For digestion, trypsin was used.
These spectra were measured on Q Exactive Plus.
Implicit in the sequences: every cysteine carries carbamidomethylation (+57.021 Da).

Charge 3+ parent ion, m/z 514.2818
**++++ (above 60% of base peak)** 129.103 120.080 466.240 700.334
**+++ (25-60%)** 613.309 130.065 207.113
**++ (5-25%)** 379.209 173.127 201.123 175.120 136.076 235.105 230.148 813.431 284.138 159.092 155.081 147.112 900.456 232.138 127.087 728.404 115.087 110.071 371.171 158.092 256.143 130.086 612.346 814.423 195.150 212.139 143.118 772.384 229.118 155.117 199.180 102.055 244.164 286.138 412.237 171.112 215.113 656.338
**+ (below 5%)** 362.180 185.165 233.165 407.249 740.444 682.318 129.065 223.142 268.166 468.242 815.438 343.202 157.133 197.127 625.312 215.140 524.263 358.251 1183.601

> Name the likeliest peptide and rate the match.
- TKKPWSLSFSFGR: 0.98

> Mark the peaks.
120.080 is immonium F, 158.092 is y1-NH3, 159.092 is immonium W, 171.112 is b3-NH3^2, 173.127 is int(SL-CO), 175.120 is y1, 201.123 is int(SL), 207.113 is int(SF-CO), 212.139 is b2-H2O, 215.113 is y2-NH3, 230.148 is b2, 232.138 is y2, 235.105 is int(SF), 256.143 is int(PW-CO), 284.138 is int(PW), 358.251 is b3, 362.180 is y3-NH3, 371.171 is int(PWS), 379.209 is y3, 412.237 is b7-H2O^2, 466.240 is y4, 613.309 is y5, 656.338 is y11^2, 682.318 is y6-H2O, 700.334 is y6, 728.404 is b6, 813.431 is y7, 900.456 is y8, 1183.601 is y10

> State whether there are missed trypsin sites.
1, on the C-terminal side of K2.

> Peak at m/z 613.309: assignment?
Peak at m/z 613.309, assigned y5: the last 5 residues (FSFGR), charge 1+.